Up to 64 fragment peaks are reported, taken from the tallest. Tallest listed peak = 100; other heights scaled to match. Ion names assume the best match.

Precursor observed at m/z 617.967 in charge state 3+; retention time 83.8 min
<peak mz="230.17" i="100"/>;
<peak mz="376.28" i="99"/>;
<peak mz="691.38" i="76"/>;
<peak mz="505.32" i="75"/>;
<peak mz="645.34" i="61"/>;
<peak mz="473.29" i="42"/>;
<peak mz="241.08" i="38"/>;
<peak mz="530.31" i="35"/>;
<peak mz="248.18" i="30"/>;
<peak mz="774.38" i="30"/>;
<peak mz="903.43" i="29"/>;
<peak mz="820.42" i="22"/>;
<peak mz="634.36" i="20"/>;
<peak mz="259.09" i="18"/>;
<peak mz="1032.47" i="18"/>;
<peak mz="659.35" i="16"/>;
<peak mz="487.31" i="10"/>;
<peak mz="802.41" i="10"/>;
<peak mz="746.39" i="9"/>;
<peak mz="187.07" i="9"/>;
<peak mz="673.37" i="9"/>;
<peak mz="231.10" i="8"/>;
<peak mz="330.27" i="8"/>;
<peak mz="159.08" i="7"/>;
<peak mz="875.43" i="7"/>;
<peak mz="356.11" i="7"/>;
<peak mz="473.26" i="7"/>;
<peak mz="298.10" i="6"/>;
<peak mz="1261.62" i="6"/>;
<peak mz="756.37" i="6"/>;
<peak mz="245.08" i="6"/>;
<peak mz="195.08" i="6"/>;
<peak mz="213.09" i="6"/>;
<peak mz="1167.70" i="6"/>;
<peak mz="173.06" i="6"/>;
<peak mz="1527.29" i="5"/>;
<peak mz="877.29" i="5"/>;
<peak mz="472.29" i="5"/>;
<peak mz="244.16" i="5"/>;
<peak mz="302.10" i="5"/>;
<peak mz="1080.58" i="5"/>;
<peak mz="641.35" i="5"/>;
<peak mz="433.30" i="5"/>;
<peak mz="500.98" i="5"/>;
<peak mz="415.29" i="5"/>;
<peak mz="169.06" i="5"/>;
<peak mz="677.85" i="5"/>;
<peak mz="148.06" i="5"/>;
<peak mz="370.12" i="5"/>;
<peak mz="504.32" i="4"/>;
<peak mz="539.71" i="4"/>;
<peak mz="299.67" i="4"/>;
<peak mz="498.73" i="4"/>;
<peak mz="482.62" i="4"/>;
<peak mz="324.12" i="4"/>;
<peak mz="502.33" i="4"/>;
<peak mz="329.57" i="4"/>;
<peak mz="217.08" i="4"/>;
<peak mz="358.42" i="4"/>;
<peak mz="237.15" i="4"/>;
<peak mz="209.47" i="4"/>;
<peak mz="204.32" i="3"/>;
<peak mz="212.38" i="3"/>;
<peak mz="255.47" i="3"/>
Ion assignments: 376.28 y1 +K(+229.16); 505.32 y2 +E; 634.36 y3 +E; 691.38 y4 +G; 820.42 y5 +E; 473.29 b2 +DK(+229.16); 237.15 b2^2; 530.31 b3 +G; 645.34 b4 +D; 774.38 b5 +E; 903.43 b6 +E; 1032.47 b7 +E; 487.31 y2-18; 244.16 y2-18^2; 673.37 y4-18; 802.41 y5-18; 756.37 b5-18; 746.39 a5; 875.43 a6; 159.08 int(EG-28); 169.06 int(EG-18); 173.06 int(GD); 187.07 int(EG); 217.08 int(DE-28); 231.10 int(EE-28); 241.08 int(EE-18); 245.08 int(DE); 259.09 int(EE); 302.10 int(GDE); 415.29 int(K(+229.16)G); 659.35 int(K(+229.16)GDE); 230.17 intact tag
Shortlist:
#1 DK(+229.16)GDEEEEGEEK(+229.16) [confident, 99%]
Modified residues: a TMT 6/10/11-plex tag on K2 and a TMT 6/10/11-plex tag on K12
Theoretical neutral mass: 1850.8787 Da
Intensity explained: 81%
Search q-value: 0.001
Source protein: Calnexin (CANX, P27824)
Position in protein: 536-547
Measured neutral mass: 1850.879 Da
Order not shown by the fragments: D1-K2

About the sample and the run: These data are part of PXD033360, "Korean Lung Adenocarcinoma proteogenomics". Sample source (organism): Homo sapiens. Sample details: material: lung tissue; clinical group: never-smoker lung adenocarcinoma without EGFR or ALK alteration; extract: tryptic peptides, high-pH reversed-phase fraction, global proteome; fraction: 12. The peptides result from digestion with trypsin. Acquisition details: instrument Q Exactive, fragmentation HCD.